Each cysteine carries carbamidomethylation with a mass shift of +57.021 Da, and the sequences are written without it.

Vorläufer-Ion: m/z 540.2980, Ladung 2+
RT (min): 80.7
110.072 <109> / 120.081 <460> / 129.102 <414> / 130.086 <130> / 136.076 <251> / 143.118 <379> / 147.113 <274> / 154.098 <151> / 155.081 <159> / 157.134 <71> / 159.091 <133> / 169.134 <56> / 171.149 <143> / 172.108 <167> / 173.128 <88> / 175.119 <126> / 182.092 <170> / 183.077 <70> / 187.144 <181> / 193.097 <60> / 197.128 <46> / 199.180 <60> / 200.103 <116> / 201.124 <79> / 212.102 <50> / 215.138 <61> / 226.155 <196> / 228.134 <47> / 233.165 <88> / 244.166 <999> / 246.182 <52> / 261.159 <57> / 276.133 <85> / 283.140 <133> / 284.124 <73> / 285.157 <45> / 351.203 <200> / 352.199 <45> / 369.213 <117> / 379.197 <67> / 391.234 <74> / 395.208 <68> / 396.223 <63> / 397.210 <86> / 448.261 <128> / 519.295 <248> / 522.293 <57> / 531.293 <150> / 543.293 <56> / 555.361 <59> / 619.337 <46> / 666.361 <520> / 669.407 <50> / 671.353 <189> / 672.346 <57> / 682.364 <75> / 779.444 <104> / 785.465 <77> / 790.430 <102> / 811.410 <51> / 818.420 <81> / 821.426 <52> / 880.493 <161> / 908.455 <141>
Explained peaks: 147.113 y1, 244.166 y2, 391.234 y3, 519.295 y5, 666.361 y6, 779.444 y7, 880.493 y8, 200.103 b2, 129.102 y1-H2O, 130.086 y1-NH3, 226.155 y2-H2O, 182.092 b2-H2O, 183.077 b2-NH3, 283.140 b3-H2O, 284.124 b3-NH3, 396.223 b4-H2O, 397.210 b4-NH3, 543.293 b5-H2O, 671.353 b7-H2O, 818.420 b8-H2O, 172.108 a2, 531.293 p-H2O²⁺, 187.144 int TI-CO, 197.128 int TI-H2O, 215.138 int TI, 233.165 int IF-CO, 261.159 int IF, 276.133 int FAG, 120.081 imm F
Sequences that fit: {"QATIFAGFPK": "99%"}
Modified residues: none; Elemental formula: C52H78N12O13; Calculated mass: 1078.5811 Da; Mass error: +0.3 ppm; Bonds covered: 7 of 9; Protein: acetyl-CoA C-acetyltransferase (GEV33_013889, A0A8J6H6D4); Residues: 90-99; Protein's organism: Tenebrio molitor; Measured neutral mass: 1078.581 Da

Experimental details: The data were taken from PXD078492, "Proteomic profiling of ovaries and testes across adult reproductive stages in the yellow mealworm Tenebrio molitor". The sample analysed here came from Tenebrio molitor. Experimental condition: material: ovary; time: 1 days post-eclosion. Enzyme: trypsin. Run on Q Exactive HF, fragmented with HCD.